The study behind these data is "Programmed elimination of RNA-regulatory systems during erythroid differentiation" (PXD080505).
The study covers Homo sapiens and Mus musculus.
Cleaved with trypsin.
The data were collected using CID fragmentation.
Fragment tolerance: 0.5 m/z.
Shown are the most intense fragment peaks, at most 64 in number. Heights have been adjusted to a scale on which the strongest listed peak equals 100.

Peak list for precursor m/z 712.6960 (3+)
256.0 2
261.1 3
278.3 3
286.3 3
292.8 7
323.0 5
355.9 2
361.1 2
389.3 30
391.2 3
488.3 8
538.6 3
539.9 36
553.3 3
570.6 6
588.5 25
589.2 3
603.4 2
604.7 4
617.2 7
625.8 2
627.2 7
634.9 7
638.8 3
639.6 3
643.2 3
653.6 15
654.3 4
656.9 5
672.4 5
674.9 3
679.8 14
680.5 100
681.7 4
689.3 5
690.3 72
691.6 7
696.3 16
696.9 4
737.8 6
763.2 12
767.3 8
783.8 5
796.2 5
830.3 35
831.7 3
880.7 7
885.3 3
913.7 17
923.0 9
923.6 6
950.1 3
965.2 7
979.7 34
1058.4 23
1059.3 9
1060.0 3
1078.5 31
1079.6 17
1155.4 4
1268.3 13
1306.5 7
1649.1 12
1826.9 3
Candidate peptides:
1. [+229.1629]-VM[+15.9949]TIPYQPMPASSPVIC[+57.0215] | fairly confident
Modified residues: a TMT 6/10/11-plex tag on the N-terminus, oxidation on M2 and carbamidomethylation on C17 | Theoretical neutral mass: 2135.0668 Da | Bonds covered: 9 of 16 | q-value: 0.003 | From protein: Poly(rC)-binding protein 1 (PCBP1, Q15365) | Protein positions: 178-194 | Species: Homo sapiens | Neutral mass: 2135.066 Da
Peak labels: y3 = 391.2, y4 = 488.3, b7^2+ = 539.9, b8^2+ = 588.5, b9^2+ = 653.6, b4-H2O = 672.4, b4 = 690.3, b11^2+ = 737.8, y8 = 830.3, b15-H2O^2+ = 913.7, b15^2+ = 923.0, b16^2+ = 979.7, y10 = 1058.4, y10 13C = 1059.3, b7 = 1078.5, b7 13C = 1079.6, b9 = 1306.5, b15-H2O = 1826.9